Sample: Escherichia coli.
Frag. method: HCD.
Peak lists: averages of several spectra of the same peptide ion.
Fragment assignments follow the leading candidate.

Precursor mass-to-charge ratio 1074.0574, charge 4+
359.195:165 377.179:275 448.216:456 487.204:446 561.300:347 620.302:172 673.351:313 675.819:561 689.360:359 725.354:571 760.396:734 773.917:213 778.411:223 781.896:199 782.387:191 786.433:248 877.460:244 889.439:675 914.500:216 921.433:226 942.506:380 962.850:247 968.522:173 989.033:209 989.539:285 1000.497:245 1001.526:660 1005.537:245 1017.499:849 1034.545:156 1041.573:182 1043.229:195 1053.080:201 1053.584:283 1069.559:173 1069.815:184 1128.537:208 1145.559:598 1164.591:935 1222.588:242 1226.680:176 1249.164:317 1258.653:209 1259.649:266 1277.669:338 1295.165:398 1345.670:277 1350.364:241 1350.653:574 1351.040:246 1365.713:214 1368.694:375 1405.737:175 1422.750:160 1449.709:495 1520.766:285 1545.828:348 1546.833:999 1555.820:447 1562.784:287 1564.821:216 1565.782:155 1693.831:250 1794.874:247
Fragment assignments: {"359.195": "y3 +DPK", "673.351": "y6 +SNL", "786.433": "y7 +L", "914.500": "y8 +Q", "1001.526": "y9 +S", "1164.591": "y10 +Y", "1277.669": "y11 +L", "1405.737": "y12 +Q", "1520.766": "y13 +D", "1041.573": "b9", "1565.782": "b13", "1693.831": "b14 +K", "778.411": "b20(3+)", "1259.649": "b22(2+) +GQ", "1295.165": "b23(2+) +A", "1069.559": "p-18(4+)", "1069.815": "p-17(4+)"}
Rank 1: HFTLKSDVLFN[+0.9840]FN[+0.9840]KATLKPEGQAALDQLYSQLSNLDPK
Probability correct: 90%
Other candidates: none close
Bond coverage: 15 of 37
Source protein: Outer membrane protein A (ompA, P0A910)
Location: 214-251
Organism: Escherichia coli
Order taken from the database: H1-L9, F10-N13, A15-E20, G21-Q22, A24-L25, S33-L35, D36-K38